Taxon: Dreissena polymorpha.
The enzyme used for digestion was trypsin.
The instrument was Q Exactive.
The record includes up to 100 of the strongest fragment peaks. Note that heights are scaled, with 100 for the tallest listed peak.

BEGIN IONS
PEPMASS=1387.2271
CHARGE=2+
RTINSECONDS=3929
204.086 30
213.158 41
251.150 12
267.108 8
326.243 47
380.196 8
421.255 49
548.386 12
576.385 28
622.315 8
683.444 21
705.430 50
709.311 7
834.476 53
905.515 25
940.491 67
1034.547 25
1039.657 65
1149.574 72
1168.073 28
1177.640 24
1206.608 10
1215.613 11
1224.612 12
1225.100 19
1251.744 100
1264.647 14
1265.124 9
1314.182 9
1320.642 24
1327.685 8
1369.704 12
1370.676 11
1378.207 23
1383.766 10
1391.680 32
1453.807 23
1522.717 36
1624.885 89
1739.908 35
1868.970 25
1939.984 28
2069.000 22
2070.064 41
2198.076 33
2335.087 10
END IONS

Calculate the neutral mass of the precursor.
It comes to 2772.440 Da, via (m/z − 1.00728) × 2.

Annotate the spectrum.
y6 683.444, y9 1039.657, y11 1251.744, y13 1453.807, y15 1624.885, y16 1739.908, y17 1868.970, y18 1939.984, y19 2069.000, y20 2198.076, y21²⁺ 1168.073, y22²⁺ 1224.612, b2 213.158, b3 326.243, b5 576.385, b6 705.430, b7 834.476, b8 905.515, b9 1034.547, b10 1149.574, b11 1206.608, b12 1320.642, b13 1391.680, b14 1522.717, b23²⁺ 1264.647, b24²⁺ 1314.182, y22-H2O²⁺ 1215.613, precursor-H2O²⁺ 1378.207, internal-LH 251.150, internal-HE 267.108, internal-LHE 380.196

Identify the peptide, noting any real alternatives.
  LVILHEEAEDGNAMPDLSRPIQVVK (confidence 99%)

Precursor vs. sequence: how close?
Referenced to the computed m/z of 1387.2313, the error is -3.0 ppm.

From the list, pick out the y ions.
y6, y9, y11, y13, y15, y16, y17, y18, y19, y20, y21 and y22.

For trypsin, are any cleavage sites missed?
Zero.